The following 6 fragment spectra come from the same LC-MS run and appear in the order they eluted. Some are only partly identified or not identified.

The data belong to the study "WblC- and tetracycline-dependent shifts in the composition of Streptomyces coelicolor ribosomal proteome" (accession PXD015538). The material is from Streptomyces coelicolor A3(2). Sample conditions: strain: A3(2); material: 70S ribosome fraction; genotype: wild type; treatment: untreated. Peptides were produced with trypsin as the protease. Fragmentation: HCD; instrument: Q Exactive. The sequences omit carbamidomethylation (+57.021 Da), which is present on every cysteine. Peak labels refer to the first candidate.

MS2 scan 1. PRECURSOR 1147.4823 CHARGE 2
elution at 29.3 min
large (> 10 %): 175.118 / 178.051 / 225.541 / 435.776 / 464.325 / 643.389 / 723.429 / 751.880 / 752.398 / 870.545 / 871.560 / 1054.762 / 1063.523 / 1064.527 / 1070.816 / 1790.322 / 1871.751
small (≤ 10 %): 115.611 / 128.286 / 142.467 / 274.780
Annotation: no ion series assigned
Best candidate: not identified

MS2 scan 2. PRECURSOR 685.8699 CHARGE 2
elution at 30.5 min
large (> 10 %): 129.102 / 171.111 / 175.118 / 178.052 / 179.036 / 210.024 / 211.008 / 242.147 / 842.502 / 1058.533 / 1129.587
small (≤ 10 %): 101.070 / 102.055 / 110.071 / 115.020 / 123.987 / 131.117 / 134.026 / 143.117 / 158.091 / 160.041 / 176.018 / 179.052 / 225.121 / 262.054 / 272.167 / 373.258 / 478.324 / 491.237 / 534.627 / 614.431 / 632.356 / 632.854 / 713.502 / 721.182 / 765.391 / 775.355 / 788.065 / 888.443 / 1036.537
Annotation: y1 (175.118), y7 (775.355), y8 (888.443), y11 (1129.587), b2 (242.147), y1-NH3 (158.091), b2-NH3 (225.121), imm Q (101.070), imm E (102.055)
Best candidate: LQAGLINQETGAR, probability 90%
Intensity explained: 19%
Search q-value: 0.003

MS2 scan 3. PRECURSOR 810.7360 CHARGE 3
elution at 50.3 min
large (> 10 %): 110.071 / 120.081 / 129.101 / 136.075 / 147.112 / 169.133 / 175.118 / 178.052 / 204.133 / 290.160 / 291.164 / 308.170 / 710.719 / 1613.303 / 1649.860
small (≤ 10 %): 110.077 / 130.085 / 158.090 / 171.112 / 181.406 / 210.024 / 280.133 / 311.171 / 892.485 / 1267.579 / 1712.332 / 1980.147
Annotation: y1 (147.112), y2 (204.133), y3 (291.164), b2 (171.112), b3 (308.170), y1-H2O (129.101), y1-NH3 (130.085), b3-H2O (290.160), imm H (110.071), imm F (120.081), imm Y (136.075)
Best candidate: GLHKADTTADAYAHIQEAFVSGK, probability 60%; alternatively something else, probability 40%

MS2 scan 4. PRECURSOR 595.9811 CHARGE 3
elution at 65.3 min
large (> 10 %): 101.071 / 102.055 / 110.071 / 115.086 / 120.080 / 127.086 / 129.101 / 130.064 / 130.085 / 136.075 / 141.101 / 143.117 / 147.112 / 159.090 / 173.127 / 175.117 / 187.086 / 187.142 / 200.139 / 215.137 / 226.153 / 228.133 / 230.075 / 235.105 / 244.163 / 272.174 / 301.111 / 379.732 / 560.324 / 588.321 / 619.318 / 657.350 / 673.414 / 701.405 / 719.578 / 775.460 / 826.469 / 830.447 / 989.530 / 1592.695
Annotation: y1 (147.112), y2 (244.163), y6 (657.350), b6 (588.321), b7 (701.405), b8 (830.447), y1-H2O (129.101), y1-NH3 (130.085), y2-H2O (226.153), b2-H2O (187.086), a6 (560.324), a7 (673.414), int(GAV) (228.133), int(NDA) (301.111), imm E (102.055), imm F (120.080)
Best candidate: FGRGAVLEEAVNDALPK, probability 90%
Intensity explained: 55%
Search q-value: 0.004

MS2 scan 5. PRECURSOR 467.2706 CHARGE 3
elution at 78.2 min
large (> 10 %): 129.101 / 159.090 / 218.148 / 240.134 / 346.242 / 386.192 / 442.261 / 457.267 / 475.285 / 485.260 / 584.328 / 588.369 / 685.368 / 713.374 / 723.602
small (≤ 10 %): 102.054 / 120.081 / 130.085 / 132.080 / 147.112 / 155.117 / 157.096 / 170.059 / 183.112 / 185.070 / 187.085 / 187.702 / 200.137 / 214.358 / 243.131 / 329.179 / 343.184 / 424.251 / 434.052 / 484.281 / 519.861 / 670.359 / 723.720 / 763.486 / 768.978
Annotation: no ion series assigned
Best candidate: not identified

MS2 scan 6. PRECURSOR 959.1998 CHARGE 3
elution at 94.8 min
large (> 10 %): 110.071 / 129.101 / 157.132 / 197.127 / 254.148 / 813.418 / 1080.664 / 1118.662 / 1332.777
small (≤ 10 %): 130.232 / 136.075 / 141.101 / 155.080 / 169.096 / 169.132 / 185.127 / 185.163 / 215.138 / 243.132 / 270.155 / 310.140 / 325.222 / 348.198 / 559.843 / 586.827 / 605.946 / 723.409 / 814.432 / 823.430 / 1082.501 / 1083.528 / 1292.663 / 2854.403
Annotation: no ion series assigned
Best candidate: unidentified